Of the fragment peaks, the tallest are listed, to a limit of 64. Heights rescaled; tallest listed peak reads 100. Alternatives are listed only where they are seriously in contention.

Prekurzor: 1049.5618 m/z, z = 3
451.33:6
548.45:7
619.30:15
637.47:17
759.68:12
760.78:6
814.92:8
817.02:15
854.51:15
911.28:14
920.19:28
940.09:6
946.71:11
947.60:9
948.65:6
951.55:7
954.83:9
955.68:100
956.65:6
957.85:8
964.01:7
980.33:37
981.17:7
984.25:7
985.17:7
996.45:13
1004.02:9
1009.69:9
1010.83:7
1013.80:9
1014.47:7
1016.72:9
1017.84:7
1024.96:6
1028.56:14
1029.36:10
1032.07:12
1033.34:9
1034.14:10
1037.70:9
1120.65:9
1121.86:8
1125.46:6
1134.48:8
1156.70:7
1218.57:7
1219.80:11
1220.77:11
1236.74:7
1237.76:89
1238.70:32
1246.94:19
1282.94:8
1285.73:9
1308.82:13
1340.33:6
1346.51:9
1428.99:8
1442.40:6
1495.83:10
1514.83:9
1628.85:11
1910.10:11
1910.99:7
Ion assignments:
451.33  y1 +K(tmtpro)
637.47  y2 +E(cam)
1009.69  y6
1237.76  y8 +PM
1308.82  y9 +A
817.02  y13²⁺
996.45  y16²⁺ +ETQ
1028.56  b7
1156.70  b8 +Q
1285.73  b9 +E
1514.83  b11 +TQ
1628.85  b13 +GG
814.92  b13²⁺
920.19  b15²⁺ +PL
1910.10  b16 +A
955.68  b16²⁺
1004.02  b17²⁺ +P
1219.80  y8-H2O
1220.77  y8-NH3
911.28  b15-H2O²⁺
946.71  b16-H2O²⁺
1246.94  b22-H2O²⁺
854.51  b5 or b14-H2O²⁺
1010.83  y6 M+1
1238.70  y8 M+1
1910.99  b16 M+1
Possible peptides: {"(tmtpro)-YLSSVSSQETQGGPLAPMTGTIE(cam)K(tmtpro)": "fairly high, 90%"}
Error: +5.5 ppm
Bonds covered: 11 of 23
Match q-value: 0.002
Protein: Methylcrotonoyl-CoA carboxylase subunit alpha, mitochondrial (MCCC1, Q96RQ3)
Location: 636-659
Organism: Homo sapiens
Neutral mass: 3145.664 Da

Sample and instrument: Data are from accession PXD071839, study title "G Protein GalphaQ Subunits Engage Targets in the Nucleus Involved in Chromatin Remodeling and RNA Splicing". Organism(s): Homo sapiens. Proximity labeling screen to identify signaling partners of the G protein alpha subunit Galphaq in HEK293A cells using TurboID fused to wild-type or constitutively active (Q209L) Galphaq, with a plasma membrane-targeted TurboID-CaaX as a non-specific control, each in triplicate. Biotinylated proteins were captured by streptavidin and quantified by TMT10plex multiplexed LC-MS/MS. Biotin labeling (500 µM, 1 h), streptavidin pulldown, on-bead trypsin digestion, TMT10plex labeling, high-pH reversed-phase fractionation into 8 fractions; nano-LC C18 on Orbitrap Fusion with multinotch SPS-MS3; Proteome Discoverer 2.4. The sample: strain: HEK293A; material: cells; extract: streptavidin pulldown of biotinylated proteins; multiplexed conditions: Galphaq(Q209L)-TurboID, Galphaq(wild type)-TurboID, TurboID-CaaX control. Digest: trypsin. MS2 spectra: CID, acquired on Orbitrap Fusion. The fragment scans are low resolution (about ±0.5 m/z).